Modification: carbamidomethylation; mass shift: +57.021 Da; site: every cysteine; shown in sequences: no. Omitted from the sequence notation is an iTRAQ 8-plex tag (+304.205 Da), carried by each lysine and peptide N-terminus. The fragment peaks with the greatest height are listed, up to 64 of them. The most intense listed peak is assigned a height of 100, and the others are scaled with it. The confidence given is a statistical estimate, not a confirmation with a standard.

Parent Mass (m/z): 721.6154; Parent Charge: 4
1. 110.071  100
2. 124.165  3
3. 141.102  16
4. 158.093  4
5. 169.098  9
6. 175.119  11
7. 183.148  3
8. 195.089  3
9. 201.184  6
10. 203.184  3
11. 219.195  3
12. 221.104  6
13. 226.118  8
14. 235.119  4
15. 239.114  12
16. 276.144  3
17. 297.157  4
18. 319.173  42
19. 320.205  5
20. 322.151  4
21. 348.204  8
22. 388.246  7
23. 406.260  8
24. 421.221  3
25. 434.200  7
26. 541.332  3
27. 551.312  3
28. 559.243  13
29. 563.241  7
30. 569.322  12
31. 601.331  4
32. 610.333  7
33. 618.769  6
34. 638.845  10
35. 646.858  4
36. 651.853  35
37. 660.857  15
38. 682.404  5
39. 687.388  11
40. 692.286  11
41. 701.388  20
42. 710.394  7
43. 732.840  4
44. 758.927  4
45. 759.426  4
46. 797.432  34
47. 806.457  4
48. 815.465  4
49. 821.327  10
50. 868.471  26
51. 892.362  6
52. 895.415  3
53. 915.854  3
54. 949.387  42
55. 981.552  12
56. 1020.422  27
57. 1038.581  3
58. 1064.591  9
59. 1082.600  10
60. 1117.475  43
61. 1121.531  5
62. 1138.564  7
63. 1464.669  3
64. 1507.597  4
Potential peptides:
1. TYLDALTHTVPLHPAGAEEEDGSR (0.99)
Chemical formula: C118[13C]7H195N34[15N]O43
Calculated monoisotopic mass: 2882.4353 Da
Error: -1.0 ppm
Explained intensity: 87%
Backbone bonds with an ion: 22 of 23
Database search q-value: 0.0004
From protein: Ankyrin repeat and sterile alpha motif domain containing 1A (Anks1a, A0A8I6AJG9)
Stretches of unproven order: G22-S23
Identified fragments:
- immonium H, 110.071
- internal PA-CO, 141.102
- y1-NH3, 158.093
- internal PA, 169.098
- y1, 175.119
- internal TH-H2O, 221.104
- internal PAG, 226.118
- internal HP, 235.119
- internal TH, 239.114
- internal PAGA, 297.157
- y3, 319.173
- internal PLH, 348.204
- b1, 406.260
- y4, 434.200
- a2, 541.332
- b2-H2O, 551.312
- y11^2, 559.243
- y5, 563.241
- b2, 569.322
- b8-H2O^2, 601.331
- b8^2, 610.333
- y12-H2O^2, 618.769
- b9-H2O^2, 651.853
- b9^2, 660.857
- b3, 682.404
- y6, 692.286
- b10-H2O^2, 701.388
- b10^2, 710.394
- y14^2, 732.840
- b11^2, 758.927
- b11^2 M+1, 759.426
- b4, 797.432
- b12-H2O^2, 806.457
- b12^2, 815.465
- y7, 821.327
- b5, 868.471
- y8, 892.362
- y9, 949.387
- b6, 981.552
- y10, 1020.422
- b7-H2O, 1064.591
- b7, 1082.600
- y11, 1117.475
- y14, 1464.669

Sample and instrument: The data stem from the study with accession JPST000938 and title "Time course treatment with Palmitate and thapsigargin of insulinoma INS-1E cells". The sample was obtained from Rattus rattus. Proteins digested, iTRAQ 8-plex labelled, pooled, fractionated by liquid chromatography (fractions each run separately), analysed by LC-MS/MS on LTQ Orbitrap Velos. Sample conditions: material: INS-1E insulinoma cells; strain: INS-1E. Digestion: trypsin. MS/MS on LTQ Orbitrap Velos, fragmentation by HCD.